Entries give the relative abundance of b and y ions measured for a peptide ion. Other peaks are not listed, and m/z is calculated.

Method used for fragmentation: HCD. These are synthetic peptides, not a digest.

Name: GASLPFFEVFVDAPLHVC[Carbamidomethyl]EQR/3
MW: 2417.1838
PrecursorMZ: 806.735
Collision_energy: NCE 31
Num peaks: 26
129.066 8 b_2+
175.119 9 y_1+
216.098 70 b_3+
303.178 9 y_2+
329.182 10 b_4+
414.693 3 y_6++
519.761 8 y_8++
555.280 27 y_9++
592.251 7 y_4+
612.793 10 y_10++
662.327 10 y_11++
691.319 11 y_5+
735.862 25 y_12++
785.396 21 y_13++
828.378 11 y_6+
849.917 17 y_14++
923.451 37 y_15++
941.462 4 y_7+
996.985 14 y_16++
1038.515 41 y_8+
1045.512 100 y_17++
1109.552 31 y_9+
1224.579 32 y_10+
1323.647 19 y_11+
1470.716 21 y_12+
1569.784 5 y_13+

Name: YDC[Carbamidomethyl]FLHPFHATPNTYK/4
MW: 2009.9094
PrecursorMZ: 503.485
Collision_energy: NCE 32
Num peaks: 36
147.113 38 y_1+
279.098 23 b_2+
310.176 19 y_2+
311.663 36 y_5++
362.187 4 y_6++
406.511 13 b_9+++
411.224 18 y_3+
418.673 3 b_6++
438.219 5 y_11+++
439.128 14 b_3+
463.873 3 b_11+++
466.235 34 y_8++
524.937 4 y_13+++
525.267 21 y_4+
539.769 7 y_9++
540.734 3 b_8++
578.280 15 y_14+++
586.197 2 b_4+
588.296 49 y_10++
609.263 20 b_9++
616.623 19 y_15+++
622.320 100 y_5+
644.782 4 b_10++
656.825 24 y_11++
695.306 4 b_11++
699.281 3 b_5+
713.367 16 y_12++
723.367 25 y_6+
786.902 24 y_13++
794.404 30 y_7+
800.854 2 b_13++
836.340 5 b_6+
931.463 11 y_8+
1078.532 4 y_9+
1080.461 5 b_8+
1175.584 22 y_10+

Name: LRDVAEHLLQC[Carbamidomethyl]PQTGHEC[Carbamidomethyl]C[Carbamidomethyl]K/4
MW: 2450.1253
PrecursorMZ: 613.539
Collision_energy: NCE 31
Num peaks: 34
147.113 11 y_1+
307.143 5 y_2+
367.141 7 y_5++
385.219 3 b_3+
395.652 6 y_6++
411.217 100 b_7++
445.899 3 b_11+++
446.176 7 y_7++
467.174 9 y_3+
467.759 59 b_8++
524.301 19 b_9++
554.619 2 b_14+++
555.325 5 b_5+
558.732 16 y_9++
573.626 2 b_15+++
588.330 28 b_10++
589.929 9 y_14+++
596.217 11 y_4+
619.313 6 b_16+++
638.747 22 y_10++
662.327 4 b_17+++
668.346 32 b_11++
684.367 40 b_6+
702.776 12 y_11++
733.276 8 y_5+
759.318 32 y_12++
780.901 6 b_13++
790.297 14 y_6+
815.860 13 y_13++
821.426 21 b_7+
859.936 4 b_15++
891.345 15 y_7+
1116.456 14 y_9+
1276.487 5 y_10+

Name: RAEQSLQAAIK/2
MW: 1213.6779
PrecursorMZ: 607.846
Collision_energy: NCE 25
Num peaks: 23
147.113 70 y_1+
228.146 2 b_2+
260.197 51 y_2+
331.234 20 y_3+
343.185 8 b_6++
357.188 8 b_3+
402.271 16 y_4+
407.214 31 b_7++
442.733 100 b_8++
478.251 78 b_9++
485.247 4 b_4+
530.330 6 y_5+
534.793 12 b_10++
572.279 5 b_5+
643.414 2 y_6+
685.363 15 b_6+
730.446 1 y_7+
813.421 19 b_7+
858.504 4 y_8+
884.458 22 b_8+
955.496 86 b_9+
1058.584 4 y_10+
1068.580 63 b_10+

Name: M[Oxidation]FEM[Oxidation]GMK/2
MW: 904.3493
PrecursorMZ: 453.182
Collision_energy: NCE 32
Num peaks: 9
147.113 100 y_1+
278.153 18 y_2+
295.111 24 b_2+
335.175 50 y_3+
379.664 13 y_6++
424.154 17 b_3+
482.210 56 y_4+
611.253 78 y_5+
758.321 44 y_6+

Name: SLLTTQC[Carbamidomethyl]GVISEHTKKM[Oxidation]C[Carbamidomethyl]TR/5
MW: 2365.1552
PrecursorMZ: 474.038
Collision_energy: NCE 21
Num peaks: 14
201.123 24 b_2+
314.207 5 b_3+
415.255 6 b_4+
469.567 32 y_11+++
470.739 10 y_7++
502.590 11 y_12+++
516.303 4 b_5+
521.597 68 y_13+++
574.941 100 y_14+++
617.627 5 y_15+++
647.306 13 y_10++
651.310 11 y_16+++
684.992 7 y_17+++
703.848 16 y_11++

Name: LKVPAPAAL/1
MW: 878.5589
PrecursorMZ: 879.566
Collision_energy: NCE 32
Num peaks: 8
242.186 11 b_2+
341.255 12 b_3+
371.229 100 y_4+
509.345 16 b_5+
539.319 88 y_6+
638.387 11 y_7+
677.434 7 b_7+
748.472 8 b_8+

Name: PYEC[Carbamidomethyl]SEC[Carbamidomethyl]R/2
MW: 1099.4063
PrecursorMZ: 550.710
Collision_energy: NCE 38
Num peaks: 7
175.119 32 y_1+
261.123 23 b_2+
335.150 22 y_2+
551.224 21 y_4+
711.255 56 y_5+
840.297 83 y_6+
1003.361 100 y_7+

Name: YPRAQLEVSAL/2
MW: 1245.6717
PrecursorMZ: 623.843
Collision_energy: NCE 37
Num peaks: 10
132.102 31 y_1+
203.139 20 y_2+
308.664 7 b_5++
429.727 10 b_7++
616.320 24 b_5+
729.404 27 b_6+
830.462 36 y_8+
858.447 100 b_7+
957.515 8 b_8+
1044.547 10 b_9+